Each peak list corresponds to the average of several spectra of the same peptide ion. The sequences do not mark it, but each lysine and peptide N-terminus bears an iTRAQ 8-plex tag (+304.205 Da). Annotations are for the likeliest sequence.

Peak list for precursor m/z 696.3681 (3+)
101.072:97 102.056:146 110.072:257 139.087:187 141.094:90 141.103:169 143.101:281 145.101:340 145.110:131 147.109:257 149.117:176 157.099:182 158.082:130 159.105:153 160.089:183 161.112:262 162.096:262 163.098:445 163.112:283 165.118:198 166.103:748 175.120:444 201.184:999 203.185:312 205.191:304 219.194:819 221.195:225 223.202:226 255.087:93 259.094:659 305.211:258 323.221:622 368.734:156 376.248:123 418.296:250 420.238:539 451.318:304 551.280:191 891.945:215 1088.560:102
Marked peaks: 175.120 is y1, 368.734 is y3^2+, 420.238 is b1, 551.280 is b2, 102.056 is imm. E, 305.211 is whole tag
Rank 1: DMLNEELSDKER
Confidence: highly likely, 90%
Alternatives: none found
Modifications: only the fixed ones
Calculated monoisotopic mass: 2086.0826 Da
Backbone bonds with an ion: 4 of 11
Species: Escherichia coli
Residues the ladder does not order: L3-D9, K10-E11

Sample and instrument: In terms of species, the sample is from Escherichia coli. Which fragmentation method? HCD.